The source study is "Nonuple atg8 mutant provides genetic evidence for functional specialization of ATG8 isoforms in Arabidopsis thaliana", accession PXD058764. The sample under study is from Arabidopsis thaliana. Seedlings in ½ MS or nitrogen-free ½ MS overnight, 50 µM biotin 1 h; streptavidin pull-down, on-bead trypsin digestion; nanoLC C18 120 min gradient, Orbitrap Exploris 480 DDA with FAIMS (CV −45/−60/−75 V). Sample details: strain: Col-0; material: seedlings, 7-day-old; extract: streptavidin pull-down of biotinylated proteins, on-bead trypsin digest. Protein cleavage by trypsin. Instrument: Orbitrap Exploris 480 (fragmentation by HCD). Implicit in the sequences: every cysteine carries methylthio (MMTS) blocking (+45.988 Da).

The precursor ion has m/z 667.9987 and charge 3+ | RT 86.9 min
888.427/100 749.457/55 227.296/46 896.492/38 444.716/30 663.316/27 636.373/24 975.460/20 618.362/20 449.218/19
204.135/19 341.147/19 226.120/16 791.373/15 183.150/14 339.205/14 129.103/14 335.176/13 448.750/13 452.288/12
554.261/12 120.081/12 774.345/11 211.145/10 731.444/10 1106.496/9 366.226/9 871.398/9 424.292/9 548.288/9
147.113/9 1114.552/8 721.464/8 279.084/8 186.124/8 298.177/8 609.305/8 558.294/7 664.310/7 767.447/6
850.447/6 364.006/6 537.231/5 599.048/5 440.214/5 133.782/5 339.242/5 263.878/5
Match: LPLGAPSLM(ox)MSPQDVNMGK [0.95]
Modifications: oxidation on M9; Precursor error: +0.5 ppm; Measured neutral mass: 2000.974 Da
Labelled peaks:
888.427/100[y8] 749.457/55[b8] 227.296/46[unassigned] 896.492/38[b9] 444.716/30[y8++] 663.316/27[y6] 636.373/24[b7] 975.460/20[y9] 618.362/20[b7-H2O] 449.218/19[y4]
204.135/19[y2] 341.147/19[internal PQD] 226.120/16[internal PQ] 791.373/15[y7] 183.150/14[a2] 339.205/14[internal PLGA] 129.103/14[y1-H2O] 335.176/13[y3] 448.750/13[unassigned] 452.288/12[b5]
554.261/12[internal PQDVN] 120.081/12[unassigned] 774.345/11[y7-NH3] 211.145/10[b2] 731.444/10[b8-H2O] 1106.496/9[y10] 366.226/9[unassigned] 871.398/9[y8-NH3] 424.292/9[a5] 548.288/9[y5]
147.113/9[y1] 1114.552/8[unassigned] 721.464/8[a8] 279.084/8[internal M(ox)M] 186.124/8[y2-H2O] 298.177/8[internal PSL] 609.305/8[unassigned] 558.294/7[unassigned] 664.310/7[unassigned] 767.447/6[unassigned]
850.447/6[unassigned] 364.006/6[unassigned] 537.231/5[unassigned] 599.048/5[unassigned] 440.214/5[internal PQDV] 133.782/5[unassigned] 339.242/5[unassigned] 263.878/5[unassigned]